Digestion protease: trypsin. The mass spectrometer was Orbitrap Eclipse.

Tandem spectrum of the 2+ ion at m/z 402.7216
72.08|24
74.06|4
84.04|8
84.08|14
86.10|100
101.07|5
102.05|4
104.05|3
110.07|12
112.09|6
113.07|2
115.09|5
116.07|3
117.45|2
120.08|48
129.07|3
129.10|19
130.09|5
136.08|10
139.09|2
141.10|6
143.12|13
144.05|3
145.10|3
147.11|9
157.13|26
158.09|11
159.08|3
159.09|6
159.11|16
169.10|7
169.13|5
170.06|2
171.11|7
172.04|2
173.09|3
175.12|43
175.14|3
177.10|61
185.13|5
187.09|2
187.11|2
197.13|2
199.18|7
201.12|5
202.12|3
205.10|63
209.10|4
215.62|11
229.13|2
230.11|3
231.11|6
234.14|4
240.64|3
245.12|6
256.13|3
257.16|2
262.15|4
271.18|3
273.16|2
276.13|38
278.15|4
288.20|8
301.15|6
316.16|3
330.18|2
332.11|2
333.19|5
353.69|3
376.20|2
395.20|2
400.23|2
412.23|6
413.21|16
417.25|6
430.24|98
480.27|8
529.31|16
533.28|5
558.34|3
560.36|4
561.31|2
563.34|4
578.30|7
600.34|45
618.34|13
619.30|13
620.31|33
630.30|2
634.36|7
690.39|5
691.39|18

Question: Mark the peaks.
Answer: {"175.12": "y1 +R", "262.15": "y2 +S", "333.19": "y3 +A", "430.24": "y4 +P", "215.62": "y4^2+", "529.31": "y5 +V", "600.34": "y6 +A", "205.10": "b2 +GF", "276.13": "b3 +A", "158.09": "y1-NH3", "245.12": "y2-NH3", "316.16": "y3-NH3", "412.23": "y4-H2O", "413.21": "y4-NH3", "177.10": "a2", "141.10": "PA-CO internal", "143.12": "AV-CO internal", "159.08": "AS internal", "169.10": "PA internal", "169.13": "VP-CO internal", "171.11": "AV internal", "197.13": "VP internal", "256.13": "PAS internal", "72.08": "imm V", "112.09": "imm R-NH3", "120.08": "imm F"}

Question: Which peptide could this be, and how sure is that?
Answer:
#1 GFAVPASR	0.99

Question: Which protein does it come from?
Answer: Nuclear transport factor 2 (Ntf2) domain-containing protein (TGME49_243960, S8GF98), residues 517 to 524.